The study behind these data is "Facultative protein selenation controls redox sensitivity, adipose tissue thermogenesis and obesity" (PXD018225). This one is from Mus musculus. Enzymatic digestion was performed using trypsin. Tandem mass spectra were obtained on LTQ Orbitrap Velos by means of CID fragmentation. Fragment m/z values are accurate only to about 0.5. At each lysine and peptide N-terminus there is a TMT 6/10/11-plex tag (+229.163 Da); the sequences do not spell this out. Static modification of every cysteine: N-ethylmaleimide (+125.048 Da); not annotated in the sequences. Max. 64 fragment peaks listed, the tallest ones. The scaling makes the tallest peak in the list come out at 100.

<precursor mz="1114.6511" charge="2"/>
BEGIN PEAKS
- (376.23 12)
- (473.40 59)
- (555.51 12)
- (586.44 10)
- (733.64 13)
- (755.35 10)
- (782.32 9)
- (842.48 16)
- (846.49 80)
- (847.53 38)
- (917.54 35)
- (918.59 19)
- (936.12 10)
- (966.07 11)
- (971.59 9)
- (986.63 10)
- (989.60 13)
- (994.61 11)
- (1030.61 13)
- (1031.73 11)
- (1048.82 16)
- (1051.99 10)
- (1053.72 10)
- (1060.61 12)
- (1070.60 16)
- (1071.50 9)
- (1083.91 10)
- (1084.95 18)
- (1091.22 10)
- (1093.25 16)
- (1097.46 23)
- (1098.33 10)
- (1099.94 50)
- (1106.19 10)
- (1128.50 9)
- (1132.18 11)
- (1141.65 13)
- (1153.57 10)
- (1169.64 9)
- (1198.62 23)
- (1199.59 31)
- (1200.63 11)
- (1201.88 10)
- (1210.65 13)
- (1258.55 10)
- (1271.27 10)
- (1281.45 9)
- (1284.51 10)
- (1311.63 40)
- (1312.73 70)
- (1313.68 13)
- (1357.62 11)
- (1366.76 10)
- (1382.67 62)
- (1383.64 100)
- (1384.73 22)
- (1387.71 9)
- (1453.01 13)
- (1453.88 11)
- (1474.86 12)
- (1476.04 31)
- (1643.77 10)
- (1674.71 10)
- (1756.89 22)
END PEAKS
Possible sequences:
- LLVAESCGALAPYLPK 99%
Mods: only the fixed ones
Molecular formula: C98[13C]8H172N20[15N]2O27S
Precursor error: +8.3 ppm
From protein: RAB11-binding protein RELCH (Relch, Q148V7)
Organism: Mus musculus
Residues whose order the peaks leave open: L1-V3, A4-E5, G8-A9, P12-Y13
Annotated peaks:
* 376.23 = y1
* 473.40 = y2
* 586.44 = y3
* 846.49 = y5
* 917.54 = y6
* 1030.61 = y7
* 555.51 = b3
* 755.35 = b5
* 842.48 = b6
* 1070.60 = b7
* 1198.62 = b9
* 1311.63 = b10
* 1382.67 = b11
* 1141.65 = y9-NH3
* 847.53 = y5 isotope
* 918.59 = y6 isotope
* 1071.50 = b7 isotope